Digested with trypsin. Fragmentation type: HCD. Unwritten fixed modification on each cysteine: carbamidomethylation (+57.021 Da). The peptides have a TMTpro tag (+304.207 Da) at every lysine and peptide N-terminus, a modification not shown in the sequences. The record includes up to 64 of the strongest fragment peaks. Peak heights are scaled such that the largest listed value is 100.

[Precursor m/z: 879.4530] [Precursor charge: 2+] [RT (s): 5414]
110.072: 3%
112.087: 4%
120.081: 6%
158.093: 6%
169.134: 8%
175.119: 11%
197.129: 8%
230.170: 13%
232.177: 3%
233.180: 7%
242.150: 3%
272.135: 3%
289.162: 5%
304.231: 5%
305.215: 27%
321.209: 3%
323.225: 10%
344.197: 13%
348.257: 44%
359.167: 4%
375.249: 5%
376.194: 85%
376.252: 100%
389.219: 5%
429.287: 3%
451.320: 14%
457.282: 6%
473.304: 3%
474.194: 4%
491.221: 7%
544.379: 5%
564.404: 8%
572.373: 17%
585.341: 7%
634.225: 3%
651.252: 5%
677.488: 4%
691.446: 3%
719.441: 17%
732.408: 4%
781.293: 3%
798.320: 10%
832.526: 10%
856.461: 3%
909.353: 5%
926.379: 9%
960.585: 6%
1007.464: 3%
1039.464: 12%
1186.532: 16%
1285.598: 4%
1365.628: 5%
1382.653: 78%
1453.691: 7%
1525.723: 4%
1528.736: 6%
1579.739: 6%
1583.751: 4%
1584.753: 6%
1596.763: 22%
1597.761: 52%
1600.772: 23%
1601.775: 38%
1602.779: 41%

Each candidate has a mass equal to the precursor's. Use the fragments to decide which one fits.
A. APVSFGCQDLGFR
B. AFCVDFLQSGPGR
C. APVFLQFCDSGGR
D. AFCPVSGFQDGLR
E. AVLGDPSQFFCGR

C
Matched b and y ions per candidate: 7 for A, 3 for B, 17 for C, 3 for D and 3 for E.

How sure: 99%
Labelled peaks:
112.087  imm(R-NH3)
120.081  imm(F)
158.093  y1-NH3
169.134  internal PV-CO
175.119  y1
197.129  internal PV
242.150  internal LQ
272.135  y3-NH3
289.162  y3
305.215  intact tag
344.197  internal PVF
348.257  a1
359.167  y4-NH3
376.194  y4
376.252  b1
389.219  internal FLQ
457.282  internal PVFL
473.304  b2
474.194  y5-NH3
491.221  y5
544.379  a3
572.373  b3
585.341  internal PVFLQ
634.225  y6-NH3
651.252  y6
691.446  a4
719.441  b4
732.408  internal PVFLQF
781.293  y7-NH3
798.320  y7
832.526  b5
909.353  y8-NH3
926.379  y8
960.585  b6
1039.464  y9
1186.532  y10
1285.598  y11
1365.628  y12-NH3
1382.653  y12